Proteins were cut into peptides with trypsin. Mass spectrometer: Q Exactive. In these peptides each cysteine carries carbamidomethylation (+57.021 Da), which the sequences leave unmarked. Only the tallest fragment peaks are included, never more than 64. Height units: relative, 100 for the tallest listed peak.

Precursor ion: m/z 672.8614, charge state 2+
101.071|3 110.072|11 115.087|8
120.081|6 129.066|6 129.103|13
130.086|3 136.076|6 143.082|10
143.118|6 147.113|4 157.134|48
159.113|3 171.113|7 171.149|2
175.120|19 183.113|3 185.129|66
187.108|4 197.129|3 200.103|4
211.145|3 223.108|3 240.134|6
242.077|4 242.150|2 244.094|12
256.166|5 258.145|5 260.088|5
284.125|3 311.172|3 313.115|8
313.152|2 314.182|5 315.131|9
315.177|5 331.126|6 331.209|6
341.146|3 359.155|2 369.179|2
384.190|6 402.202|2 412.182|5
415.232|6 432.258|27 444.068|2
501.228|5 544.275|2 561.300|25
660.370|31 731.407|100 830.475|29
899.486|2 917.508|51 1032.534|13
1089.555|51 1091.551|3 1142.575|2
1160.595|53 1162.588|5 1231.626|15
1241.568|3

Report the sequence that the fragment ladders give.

The precursor has m/z 672.8614 and charge 2+, which gives a neutral mass of 1343.708 Da.

Stepping through the y ions from the C-terminus, beginning from water plus a proton (19.018):
y1 175.120: +156.102 = R
y? 331.209: +156.089 = maybe R, or G + V; order not shown
y? 432.258: +101.049 = T
y? 561.300: +129.042 = E
y? 660.370: +99.070 = V
y? 731.407: +71.037 = A
y? 830.475: +99.068 = V
y? 917.508: +87.033 = S
y? 1032.534: +115.026 = D
y? 1089.555: +57.021 = G
y? 1160.595: +71.040 = A
y? 1231.626: +71.031 = A
Whole peptide (MH+) minus the last y ion: 113.09 = L/I

b ions, from the N-terminus, starting at a proton (1.007):
b2 185.129: +184.122 = maybe A + L/I; order not shown
b3 256.166: +71.037 = A

These singly charged ions give only part of the sequence: LAAGDSVAVET[gap 156.089]R. I and L are not distinguished.

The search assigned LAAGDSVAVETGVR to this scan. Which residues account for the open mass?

- GV: calculated 156.090, observed 156.089
Peptide mass: 1343.704 Da (calculated).

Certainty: high, 99%
Ions assigned: 101.071 = AG-CO internal, 115.087 = AA-CO internal, 129.066 = AG internal, 143.082 = AA internal, 143.118 = VA-CO internal, 157.134 = a2, 159.113 = SV-CO internal, 171.113 = VA internal, 175.120 = y1, 185.129 = b2, 187.108 = SV internal, 200.103 = AAG internal, 240.134 = SVA-H2O internal, 242.077 = GDS-H2O internal, 244.094 = AGD internal, 256.166 = b3, 258.145 = SVA internal, 260.088 = GDS internal, 314.182 = y3-NH3, 315.131 = AAGD internal, 331.126 = AGDS internal, 331.209 = y3, 359.155 = GDSV internal, 415.232 = y4-NH3, 432.258 = y4, 544.275 = y5-NH3, 561.300 = y5, 660.370 = y6, 731.407 = y7, 830.475 = y8, 917.508 = y9, 1032.534 = y10, 1089.555 = y11, 1142.575 = y12-H2O, 1160.595 = y12, 1231.626 = y13